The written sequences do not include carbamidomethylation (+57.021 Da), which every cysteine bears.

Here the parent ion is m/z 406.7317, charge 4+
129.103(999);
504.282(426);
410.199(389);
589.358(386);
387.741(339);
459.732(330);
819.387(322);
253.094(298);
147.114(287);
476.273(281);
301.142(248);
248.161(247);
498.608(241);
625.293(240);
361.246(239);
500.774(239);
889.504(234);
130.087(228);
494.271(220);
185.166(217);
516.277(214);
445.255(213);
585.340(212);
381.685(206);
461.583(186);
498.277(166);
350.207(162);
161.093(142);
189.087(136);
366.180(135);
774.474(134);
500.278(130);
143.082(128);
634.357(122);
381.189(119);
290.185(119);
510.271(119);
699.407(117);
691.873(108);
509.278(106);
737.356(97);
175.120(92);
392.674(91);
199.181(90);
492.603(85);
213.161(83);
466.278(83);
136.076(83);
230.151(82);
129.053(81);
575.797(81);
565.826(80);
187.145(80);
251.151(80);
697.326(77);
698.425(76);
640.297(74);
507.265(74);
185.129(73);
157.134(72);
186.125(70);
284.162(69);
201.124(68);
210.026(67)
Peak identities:
147.114 → y1 +K
248.161 → y2 +T
361.246 → y3 +L
476.273 → y4 +D
589.358 → y5 +L
774.474 → y7 +GK
387.741 → y7^2+
889.504 → y8 +N(+0.98)
445.255 → y8^2+
565.826 → y10^2+ +LQ
634.357 → y11^2+ +H
691.873 → y12^2+ +D
461.583 → y12^3+
504.282 → y13^3+ +K
494.271 → b4
129.103 → y1-H2O
130.087 → y1-NH3
230.151 → y2-H2O
500.278 → y9-H2O^2+
500.774 → y9-NH3^2+
466.278 → a4
366.180 → int. DHL
381.189 → int. KDH
Top hit: IKDHLQN(+0.98)GKLDLTK
Conf.: near certain
Close rivals: -
Modifications: deamidation on N7
Matched intensity: 49%
Taxon: Mus musculus
Residues whose order the peaks leave open: L5-Q6, G8-K9

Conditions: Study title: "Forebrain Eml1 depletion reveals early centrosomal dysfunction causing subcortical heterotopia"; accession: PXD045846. This sample is of Mus musculus origin. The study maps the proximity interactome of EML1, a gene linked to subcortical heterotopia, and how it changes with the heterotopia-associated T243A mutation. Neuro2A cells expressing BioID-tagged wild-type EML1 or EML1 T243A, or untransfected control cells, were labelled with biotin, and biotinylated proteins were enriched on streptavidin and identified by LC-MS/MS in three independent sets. Sample details: strain: Neuro2A; material: cells; genotype: BioID-EML1 wild type; treatment: biotin; dose: 0.05 mM; extract: streptavidin pull-down of biotinylated proteins. The proteins were cleaved with trypsin. Data were collected with HCD fragmentation on Q Exactive.